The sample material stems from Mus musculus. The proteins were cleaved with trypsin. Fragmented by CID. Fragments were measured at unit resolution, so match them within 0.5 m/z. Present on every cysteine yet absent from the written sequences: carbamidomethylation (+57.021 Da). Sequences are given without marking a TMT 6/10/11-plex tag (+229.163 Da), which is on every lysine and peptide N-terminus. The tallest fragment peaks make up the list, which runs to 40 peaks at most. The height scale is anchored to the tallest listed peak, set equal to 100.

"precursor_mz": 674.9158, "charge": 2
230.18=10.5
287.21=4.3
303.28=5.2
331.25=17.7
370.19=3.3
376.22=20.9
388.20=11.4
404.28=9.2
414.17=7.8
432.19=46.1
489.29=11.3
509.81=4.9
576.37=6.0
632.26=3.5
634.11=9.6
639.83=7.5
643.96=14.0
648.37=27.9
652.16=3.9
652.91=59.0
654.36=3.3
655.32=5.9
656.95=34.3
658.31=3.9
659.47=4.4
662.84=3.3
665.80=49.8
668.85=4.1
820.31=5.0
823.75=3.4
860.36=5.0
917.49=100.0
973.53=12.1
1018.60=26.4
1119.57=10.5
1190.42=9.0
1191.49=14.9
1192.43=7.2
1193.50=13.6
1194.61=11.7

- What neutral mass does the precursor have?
  The neutral mass is 1347.817 Da, from (m/z − 1.00728) × 2.

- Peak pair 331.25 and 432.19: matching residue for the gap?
  A gap of 100.94 fits threonine (T), residue mass 101.05.

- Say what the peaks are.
  303.28: a1; 331.25: b1; 376.22: y1; 404.28: a2; 414.17: b2-H2O; 432.19: b2; 489.29: y2; 509.81: y7(2+); 576.37: y3; 648.37: a4; 655.32: y4-H2O; 658.31: b4-H2O; 665.80: prec-H2O(2+); 860.36: b6; 917.49: y6; 973.53: b7; 1018.60: y7

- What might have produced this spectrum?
  TTPFPSLK (prob. 99%)

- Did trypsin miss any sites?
  None.

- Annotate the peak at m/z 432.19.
  Assignment for m/z 432.19: b2, i.e. the first 2 residues (TT), charge 1+.